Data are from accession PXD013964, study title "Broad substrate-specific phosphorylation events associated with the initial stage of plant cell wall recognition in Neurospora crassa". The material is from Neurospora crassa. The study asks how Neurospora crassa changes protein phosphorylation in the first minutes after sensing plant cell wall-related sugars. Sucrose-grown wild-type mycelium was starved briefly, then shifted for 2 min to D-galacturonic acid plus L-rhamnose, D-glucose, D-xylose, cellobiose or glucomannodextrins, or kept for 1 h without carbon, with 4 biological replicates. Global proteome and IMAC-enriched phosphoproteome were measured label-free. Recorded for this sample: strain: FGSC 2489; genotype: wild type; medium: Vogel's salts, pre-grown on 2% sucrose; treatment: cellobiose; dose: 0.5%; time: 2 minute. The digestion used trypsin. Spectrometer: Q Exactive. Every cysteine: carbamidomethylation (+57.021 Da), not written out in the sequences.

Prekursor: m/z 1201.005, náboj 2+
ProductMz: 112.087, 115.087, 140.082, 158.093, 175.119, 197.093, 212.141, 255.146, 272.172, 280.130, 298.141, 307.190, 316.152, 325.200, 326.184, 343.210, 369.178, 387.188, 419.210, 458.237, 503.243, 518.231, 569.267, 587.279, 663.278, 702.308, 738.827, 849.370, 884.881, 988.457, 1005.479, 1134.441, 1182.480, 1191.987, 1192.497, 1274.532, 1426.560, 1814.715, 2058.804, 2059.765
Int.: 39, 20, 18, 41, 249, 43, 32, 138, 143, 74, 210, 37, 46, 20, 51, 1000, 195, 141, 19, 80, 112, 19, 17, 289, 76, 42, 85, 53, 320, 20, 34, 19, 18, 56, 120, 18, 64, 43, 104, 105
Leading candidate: [+42.0106]-ATTAMDYENANGDRFDEDAPR
Match probability: 0.99
Modified residues: acetylation on the N-terminus | Formula: C98H145N29O40S | Theoretical neutral mass: 2399.9924 Da | Neutral mass: 2399.995 Da | Stretches of unproven order: A1-T3, Y7-E8, N9-D13
Peak identities: 112.087 [immonium R-NH3]; 158.093 [y1-NH3]; 175.119 [y1]; 197.093 [b2-H2O]; 255.146 [y2-NH3]; 272.172 [y2]; 298.141 [b3-H2O]; 316.152 [b3]; 325.200 [y3-H2O]; 326.184 [y3-NH3]; 343.210 [y3]; 369.178 [b4-H2O]; 387.188 [b4]; 458.237 [y4]; 518.231 [b5]; 569.267 [y5-H2O]; 587.279 [y5]; 702.308 [y6]; 738.827 [y13(2+)]; 849.370 [y7]; 884.881 [y15(2+)]; 988.457 [y8-NH3]; 1005.479 [y8]; 1192.497 [prec-NH3(2+)]; 1274.532 [y11-NH3]; 1814.715 [b16]; 2058.804 [b18]